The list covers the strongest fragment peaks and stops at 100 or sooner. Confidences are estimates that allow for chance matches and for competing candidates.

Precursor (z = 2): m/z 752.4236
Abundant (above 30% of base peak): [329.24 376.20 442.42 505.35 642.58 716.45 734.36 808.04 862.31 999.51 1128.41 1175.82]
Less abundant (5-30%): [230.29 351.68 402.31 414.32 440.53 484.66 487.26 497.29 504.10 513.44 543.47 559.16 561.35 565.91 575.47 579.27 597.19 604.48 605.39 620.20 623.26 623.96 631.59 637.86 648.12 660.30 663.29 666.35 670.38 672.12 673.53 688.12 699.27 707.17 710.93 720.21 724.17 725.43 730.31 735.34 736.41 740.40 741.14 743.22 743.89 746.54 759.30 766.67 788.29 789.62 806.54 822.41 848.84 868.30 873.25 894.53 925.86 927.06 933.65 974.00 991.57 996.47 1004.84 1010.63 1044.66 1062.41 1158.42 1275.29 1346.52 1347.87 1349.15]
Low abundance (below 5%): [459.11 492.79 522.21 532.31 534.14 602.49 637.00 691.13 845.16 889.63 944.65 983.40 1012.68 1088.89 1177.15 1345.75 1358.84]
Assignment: [TMT6plex]-VLAEGNADEK[TMT6plex]
P(correct): 0.99
Modifications: a TMT 6/10/11-plex tag on the N-terminus and a TMT 6/10/11-plex tag on K10 | Calculated monoisotopic mass: 1502.8346 Da | Error: -1.3 ppm | Matched intensity: 38% | Bonds covered: 8 of 9 | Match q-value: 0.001 | Precursor neutral mass: 1502.833 Da
Peak labels:
y1 376.20
y2 505.35
y3 620.20
y6 862.31
y7 991.57
y8 1062.41
y9 1175.82
b1 329.24
b2 442.42
b3 513.44
b4 642.58
b5 699.27
b8 999.51
b9 1128.41
a2 414.32
y2-18 or y7-18^2 487.26
parent-18^2 743.22

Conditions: The peptides come from proteins digested with trypsin. Precursors were fragmented using CID; instrument: Orbitrap Fusion Lumos. MS2 resolution: low (0.5 m/z tolerance).